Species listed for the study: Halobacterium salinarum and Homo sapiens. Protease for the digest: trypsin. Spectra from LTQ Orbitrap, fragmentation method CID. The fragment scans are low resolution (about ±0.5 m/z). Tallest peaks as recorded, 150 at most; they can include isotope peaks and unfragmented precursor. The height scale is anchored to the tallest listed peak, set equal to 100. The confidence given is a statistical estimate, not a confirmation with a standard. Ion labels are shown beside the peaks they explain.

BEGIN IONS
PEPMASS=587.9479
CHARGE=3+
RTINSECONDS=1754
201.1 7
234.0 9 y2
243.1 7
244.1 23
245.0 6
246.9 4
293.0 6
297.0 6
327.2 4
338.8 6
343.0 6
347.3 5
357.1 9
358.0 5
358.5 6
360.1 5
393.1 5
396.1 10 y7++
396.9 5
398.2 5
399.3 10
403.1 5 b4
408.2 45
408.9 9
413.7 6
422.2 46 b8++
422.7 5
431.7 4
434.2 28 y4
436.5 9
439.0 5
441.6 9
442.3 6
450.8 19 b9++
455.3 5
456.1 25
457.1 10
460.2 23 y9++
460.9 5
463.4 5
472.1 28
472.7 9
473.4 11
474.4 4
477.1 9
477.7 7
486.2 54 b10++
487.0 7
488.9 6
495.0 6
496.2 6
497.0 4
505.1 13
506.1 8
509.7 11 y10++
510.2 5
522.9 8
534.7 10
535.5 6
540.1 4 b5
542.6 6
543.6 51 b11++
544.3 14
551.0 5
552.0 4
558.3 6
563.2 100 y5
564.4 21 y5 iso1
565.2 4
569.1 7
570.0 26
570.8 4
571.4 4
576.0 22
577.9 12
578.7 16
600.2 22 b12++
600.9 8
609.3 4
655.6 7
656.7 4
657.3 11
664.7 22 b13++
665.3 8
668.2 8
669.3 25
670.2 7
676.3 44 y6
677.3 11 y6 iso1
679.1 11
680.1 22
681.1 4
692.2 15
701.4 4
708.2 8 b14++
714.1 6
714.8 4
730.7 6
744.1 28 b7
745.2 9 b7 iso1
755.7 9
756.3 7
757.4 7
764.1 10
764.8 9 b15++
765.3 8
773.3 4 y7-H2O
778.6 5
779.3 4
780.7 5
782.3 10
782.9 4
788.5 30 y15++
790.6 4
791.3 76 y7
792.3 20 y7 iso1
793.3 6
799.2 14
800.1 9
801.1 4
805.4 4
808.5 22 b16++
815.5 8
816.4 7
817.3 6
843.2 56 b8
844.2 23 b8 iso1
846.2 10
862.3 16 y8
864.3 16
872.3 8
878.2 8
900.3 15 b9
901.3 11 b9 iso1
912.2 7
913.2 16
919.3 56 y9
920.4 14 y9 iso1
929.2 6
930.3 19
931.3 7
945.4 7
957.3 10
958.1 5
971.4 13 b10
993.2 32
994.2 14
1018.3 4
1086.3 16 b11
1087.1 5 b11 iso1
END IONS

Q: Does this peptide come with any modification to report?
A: No modification to report.

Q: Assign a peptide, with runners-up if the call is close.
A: ADDTHGFVGADIESLSK - secure

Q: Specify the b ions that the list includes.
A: b4, b5, b7, b8, b9, b10, b11, b12, b13, b14, b15 and b16.

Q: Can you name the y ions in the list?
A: y2, y4, y5, y6, y7, y8, y9, y10 and y15.

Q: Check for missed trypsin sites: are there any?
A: No site was missed.

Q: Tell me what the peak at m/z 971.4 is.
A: At m/z 971.4 the ion is b10, which denotes the first 10 residues (ADDTHGFVGA), charge 1+.